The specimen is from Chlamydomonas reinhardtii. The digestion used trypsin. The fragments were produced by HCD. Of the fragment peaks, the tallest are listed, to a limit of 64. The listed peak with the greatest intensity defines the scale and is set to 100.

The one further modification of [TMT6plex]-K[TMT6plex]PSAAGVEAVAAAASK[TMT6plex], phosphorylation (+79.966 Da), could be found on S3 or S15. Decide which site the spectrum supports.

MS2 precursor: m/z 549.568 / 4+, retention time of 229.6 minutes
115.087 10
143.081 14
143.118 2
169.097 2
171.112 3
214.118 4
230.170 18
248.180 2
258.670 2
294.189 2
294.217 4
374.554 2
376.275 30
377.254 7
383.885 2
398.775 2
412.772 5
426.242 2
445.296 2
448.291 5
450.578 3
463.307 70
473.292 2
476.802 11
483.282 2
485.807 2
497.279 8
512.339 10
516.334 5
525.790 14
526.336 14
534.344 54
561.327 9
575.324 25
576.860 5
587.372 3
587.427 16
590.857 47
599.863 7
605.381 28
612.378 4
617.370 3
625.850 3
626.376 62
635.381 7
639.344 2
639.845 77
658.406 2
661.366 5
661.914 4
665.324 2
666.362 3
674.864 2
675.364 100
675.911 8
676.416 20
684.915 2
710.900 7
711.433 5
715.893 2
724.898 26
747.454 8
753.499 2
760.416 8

It is on S3, making the peptide [TMT6plex]-K[TMT6plex]PS[Phospho]AAGVEAVAAAASK[TMT6plex]. S3, not S15, is consistent with y2 at 463.307, b8 2+ at 639.845 and b9 2+ at 675.364.

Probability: 0.99
What each peak is: y1 = 376.275, y2 = 463.307, y3 = 534.344, y4 = 605.381, y5 = 676.416, y6 = 747.454, b1 = 587.427, b1 2+ = 294.217, b3 2+ = 426.242, b5 2+ = 497.279, b6 2+ = 525.790, b7 2+ = 575.324, b8 2+ = 639.845, b9 2+ = 675.364, b10 2+ = 724.898, b11 2+ = 760.416, y2-H2O = 445.296, y3-H2O = 516.334, y3-H2O 2+ = 258.670, y4-H2O = 587.372, y4-H2O 2+ = 294.189, y5-H2O = 658.406, b3-H3PO4 = 753.499, b3-H3PO4 2+ = 377.254, b4-H3PO4 2+ = 412.772, b5-H3PO4 2+ = 448.291, b6-H3PO4 2+ = 476.802, b7-H3PO4 2+ = 526.336, b8-H3PO4 2+ = 590.857, b9-H3PO4 2+ = 626.376, b9-H2O 2+ = 666.362, b10-H3PO4 2+ = 675.911, b10-H2O 2+ = 715.893, b11-H3PO4 2+ = 711.433, int. AA-CO = 115.087, int. AA = 143.081, int. AV-CO = 143.118, int. AV = 171.112, int. AAA = 214.118, whole tag = 230.170